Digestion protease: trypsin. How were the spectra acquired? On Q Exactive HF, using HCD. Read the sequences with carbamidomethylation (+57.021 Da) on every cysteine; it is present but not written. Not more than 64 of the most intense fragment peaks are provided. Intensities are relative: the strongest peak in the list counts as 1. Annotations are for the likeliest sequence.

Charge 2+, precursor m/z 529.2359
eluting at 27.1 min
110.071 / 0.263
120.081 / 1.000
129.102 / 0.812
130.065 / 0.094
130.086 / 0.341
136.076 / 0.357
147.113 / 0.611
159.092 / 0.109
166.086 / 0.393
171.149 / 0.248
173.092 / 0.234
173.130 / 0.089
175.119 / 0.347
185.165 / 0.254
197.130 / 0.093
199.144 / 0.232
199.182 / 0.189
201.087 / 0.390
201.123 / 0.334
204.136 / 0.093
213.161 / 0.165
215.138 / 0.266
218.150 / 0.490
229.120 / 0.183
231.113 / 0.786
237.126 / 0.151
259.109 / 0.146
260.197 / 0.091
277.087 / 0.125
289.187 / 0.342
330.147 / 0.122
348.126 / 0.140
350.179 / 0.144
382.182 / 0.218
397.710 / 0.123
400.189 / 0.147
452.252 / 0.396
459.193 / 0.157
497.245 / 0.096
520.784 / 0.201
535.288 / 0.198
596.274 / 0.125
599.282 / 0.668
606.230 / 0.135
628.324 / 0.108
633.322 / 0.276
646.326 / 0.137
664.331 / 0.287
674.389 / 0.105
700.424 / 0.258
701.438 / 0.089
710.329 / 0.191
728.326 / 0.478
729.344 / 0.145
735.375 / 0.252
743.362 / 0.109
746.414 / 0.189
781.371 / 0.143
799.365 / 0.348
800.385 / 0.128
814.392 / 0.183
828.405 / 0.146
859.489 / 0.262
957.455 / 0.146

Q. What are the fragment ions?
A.
120.081 immonium F
129.102 y1-H2O
130.086 y1-NH3
136.076 immonium Y
147.113 y1
173.092 int AE-CO
201.087 int AE
201.123 y2-NH3
218.150 y2
231.113 a2
259.109 b2
277.087 int EM(ox)
289.187 y3
330.147 b3
348.126 int AEM(ox)
400.189 y7^2
452.252 y4
459.193 b4
535.288 y5-CH4SO
599.282 y5
606.230 b5
664.331 y6-CH4SO
710.329 y6-H2O
728.326 y6
799.365 y7

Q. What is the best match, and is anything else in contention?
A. (pyro)-QFAEM(ox)YAAK (confidence 99%)

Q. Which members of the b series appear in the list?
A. b2, b3, b4 and b5.

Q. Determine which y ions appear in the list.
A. y1, y2, y3, y4, y5, y6 and y7.